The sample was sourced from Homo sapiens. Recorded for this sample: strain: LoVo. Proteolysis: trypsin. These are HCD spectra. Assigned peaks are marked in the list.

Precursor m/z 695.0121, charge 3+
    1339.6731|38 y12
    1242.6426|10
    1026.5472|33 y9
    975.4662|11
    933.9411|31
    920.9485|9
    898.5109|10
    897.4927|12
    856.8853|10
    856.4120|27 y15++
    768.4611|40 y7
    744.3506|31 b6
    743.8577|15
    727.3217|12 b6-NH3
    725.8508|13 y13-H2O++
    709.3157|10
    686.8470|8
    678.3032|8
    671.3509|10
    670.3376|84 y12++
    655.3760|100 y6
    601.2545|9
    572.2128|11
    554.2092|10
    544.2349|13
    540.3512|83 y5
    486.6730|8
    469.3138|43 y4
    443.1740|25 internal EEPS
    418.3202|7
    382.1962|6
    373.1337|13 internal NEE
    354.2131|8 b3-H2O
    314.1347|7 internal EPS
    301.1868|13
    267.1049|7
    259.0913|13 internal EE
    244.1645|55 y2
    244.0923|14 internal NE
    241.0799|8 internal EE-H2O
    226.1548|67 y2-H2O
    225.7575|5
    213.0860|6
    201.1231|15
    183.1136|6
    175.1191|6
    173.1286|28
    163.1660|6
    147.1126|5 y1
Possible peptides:
  (carb)-VTKNEEPSEEEIDAPKPK (99%)
Modifications: carbamylation on the N-terminus
Formula: C88H143N23O35
Calculated monoisotopic mass: 2082.0117 Da
Precursor mass error: +1.3 ppm
Explained intensity: 71%
From protein: Nucleolar RNA helicase 2 (DDX21, Q9NR30)
Residues: 114-131
Organism: Homo sapiens